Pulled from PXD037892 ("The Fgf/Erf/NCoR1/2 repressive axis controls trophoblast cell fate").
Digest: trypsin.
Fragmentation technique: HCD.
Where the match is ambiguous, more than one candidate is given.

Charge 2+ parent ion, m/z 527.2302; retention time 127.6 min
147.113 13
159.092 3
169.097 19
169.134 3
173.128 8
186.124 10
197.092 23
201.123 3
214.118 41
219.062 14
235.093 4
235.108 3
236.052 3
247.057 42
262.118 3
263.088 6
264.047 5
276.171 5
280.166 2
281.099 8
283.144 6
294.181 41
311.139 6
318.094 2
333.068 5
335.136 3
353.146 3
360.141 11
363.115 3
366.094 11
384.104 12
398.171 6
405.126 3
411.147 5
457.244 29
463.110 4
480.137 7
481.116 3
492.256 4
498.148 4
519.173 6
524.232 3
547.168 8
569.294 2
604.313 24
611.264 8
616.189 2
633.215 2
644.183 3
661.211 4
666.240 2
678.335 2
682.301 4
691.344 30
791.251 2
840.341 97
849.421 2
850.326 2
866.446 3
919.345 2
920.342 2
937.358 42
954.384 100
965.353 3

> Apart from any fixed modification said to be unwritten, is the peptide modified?
Yes. To be listed: methylthio (MMTS) blocking on C3.

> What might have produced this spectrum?
VNC[Methylthio]SFYFK [near certain, 99%]

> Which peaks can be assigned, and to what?
y1 (147.113) | a2 (186.124) | b2-NH3 (197.092) | b2 (214.118) | internal SF (235.108) | internal NC[Methylthio]-CO (236.052) | internal NC[Methylthio] (264.047) | y2-H2O (276.171) | internal FY-CO (283.144) | y2 (294.181) | internal FY (311.139) | b3 (363.115) | internal C[Methylthio]SF-H2O (366.094) | internal C[Methylthio]SF (384.104) | internal SFY (398.171) | y3 (457.244) | internal NC[Methylthio]SF (498.148) | internal C[Methylthio]SFY (547.168) | y4 (604.313) | y5 (691.344) | y6 (840.341) | y7-NH3 (937.358) | y7 (954.384)

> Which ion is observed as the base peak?
The m/z 954.384 peak is y7, meaning the last 7 residues (NCSFYFK), charge 1+.